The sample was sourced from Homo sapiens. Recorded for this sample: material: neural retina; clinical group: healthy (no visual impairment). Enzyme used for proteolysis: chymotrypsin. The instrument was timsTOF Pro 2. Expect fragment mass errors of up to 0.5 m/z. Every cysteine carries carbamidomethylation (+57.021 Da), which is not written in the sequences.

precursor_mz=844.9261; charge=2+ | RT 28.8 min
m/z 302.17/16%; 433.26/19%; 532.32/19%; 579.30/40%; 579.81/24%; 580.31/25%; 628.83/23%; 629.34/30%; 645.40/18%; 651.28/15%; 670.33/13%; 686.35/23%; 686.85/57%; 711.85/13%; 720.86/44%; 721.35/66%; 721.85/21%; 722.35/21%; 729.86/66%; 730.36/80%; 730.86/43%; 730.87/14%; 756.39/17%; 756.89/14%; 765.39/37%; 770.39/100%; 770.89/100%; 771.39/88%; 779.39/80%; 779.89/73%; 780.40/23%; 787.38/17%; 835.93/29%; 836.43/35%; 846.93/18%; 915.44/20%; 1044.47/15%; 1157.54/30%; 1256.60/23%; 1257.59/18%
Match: AKGHYTEGAELVDSVL (prob. 99%)
PTMs: none
Chemical formula: C74H117N19O26
Calculated mass: 1687.8417 Da
Precursor error: -2.4 ppm
Matched intensity: 39%
Bond coverage: 8 of 15
Order taken from the database: A1-E7, G8-A9
Assigned peaks: y4 at 433.26, y5 at 532.32, b11++ at 579.30, b12++ at 628.83, y6 at 645.40, b13++ at 686.35, b14++ at 729.86, y7-H2O at 756.39, b7-NH3 at 770.39, b15++ at 779.39, b7 at 787.38, prec-H2O++ at 835.93, b9 at 915.44, b10 at 1044.47, b11 at 1157.54, b12 at 1256.60, b12 13C at 1257.59